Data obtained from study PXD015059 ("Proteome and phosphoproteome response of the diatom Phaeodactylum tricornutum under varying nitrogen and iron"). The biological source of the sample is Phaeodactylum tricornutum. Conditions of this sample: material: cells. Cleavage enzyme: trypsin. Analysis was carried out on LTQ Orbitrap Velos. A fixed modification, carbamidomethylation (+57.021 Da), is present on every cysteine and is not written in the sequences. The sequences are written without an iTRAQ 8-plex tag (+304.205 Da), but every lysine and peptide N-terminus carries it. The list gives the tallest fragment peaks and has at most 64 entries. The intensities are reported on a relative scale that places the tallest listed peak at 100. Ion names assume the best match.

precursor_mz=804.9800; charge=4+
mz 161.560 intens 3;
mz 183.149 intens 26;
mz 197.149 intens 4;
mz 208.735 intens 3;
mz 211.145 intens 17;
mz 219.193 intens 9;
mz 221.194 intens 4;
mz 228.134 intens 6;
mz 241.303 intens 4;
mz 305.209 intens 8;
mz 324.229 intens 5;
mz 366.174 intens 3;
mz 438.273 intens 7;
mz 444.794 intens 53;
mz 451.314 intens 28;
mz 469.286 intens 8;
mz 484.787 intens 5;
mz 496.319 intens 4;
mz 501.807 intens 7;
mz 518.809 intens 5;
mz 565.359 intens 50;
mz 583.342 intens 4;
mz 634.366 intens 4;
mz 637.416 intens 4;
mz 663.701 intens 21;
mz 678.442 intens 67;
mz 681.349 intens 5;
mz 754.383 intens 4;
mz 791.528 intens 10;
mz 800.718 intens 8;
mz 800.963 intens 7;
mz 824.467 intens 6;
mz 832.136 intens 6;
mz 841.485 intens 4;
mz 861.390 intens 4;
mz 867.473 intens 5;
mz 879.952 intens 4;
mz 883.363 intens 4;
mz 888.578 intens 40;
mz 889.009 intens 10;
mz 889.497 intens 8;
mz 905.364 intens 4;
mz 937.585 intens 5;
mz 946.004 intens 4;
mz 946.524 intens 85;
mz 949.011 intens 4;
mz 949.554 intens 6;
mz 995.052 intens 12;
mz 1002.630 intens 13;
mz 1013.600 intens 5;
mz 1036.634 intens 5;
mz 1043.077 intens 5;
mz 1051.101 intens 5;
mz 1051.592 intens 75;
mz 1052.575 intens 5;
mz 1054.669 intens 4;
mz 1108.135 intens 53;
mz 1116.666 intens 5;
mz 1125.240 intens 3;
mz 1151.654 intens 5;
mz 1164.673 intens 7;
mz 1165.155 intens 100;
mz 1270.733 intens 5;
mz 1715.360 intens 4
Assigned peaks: 451.314 y1 +K, 565.359 y2 +N, 678.442 y3 +L, 791.528 y4 +I, 888.578 y5 +P, 444.794 y5^2, 1002.630 y6 +N, 1036.634 b7, 889.009 b13^2, 946.524 b14^2 +D, 995.052 b15^2 +P, 1051.592 b16^2 +I, 1108.135 b17^2 +L, 1165.155 b18^2 +N, 1043.077 b16-NH3^2, 800.718 prec-NH3^4, 183.149 internal PI-CO, 211.145 internal PI, 228.134 internal LN, 324.229 internal PIL, 438.273 internal PILN, 800.963 prec-NH3^4+i
Interpretation: FGTTLLVENVERIDPILNPILNK
Confidence: 99%
Other possibilities: nothing close
Mods: only the fixed ones
Elemental formula: C133[13C]14H246N36[15N]2O41
Calculated mass: 3215.8743 Da
Error: +5.2 ppm
Bonds covered: 11 of 22
Source protein: Dynein heavy chain, cytoplasmic (DHC1, B7GDZ2)
Residues whose order the peaks leave open: F1-V7, E8-I13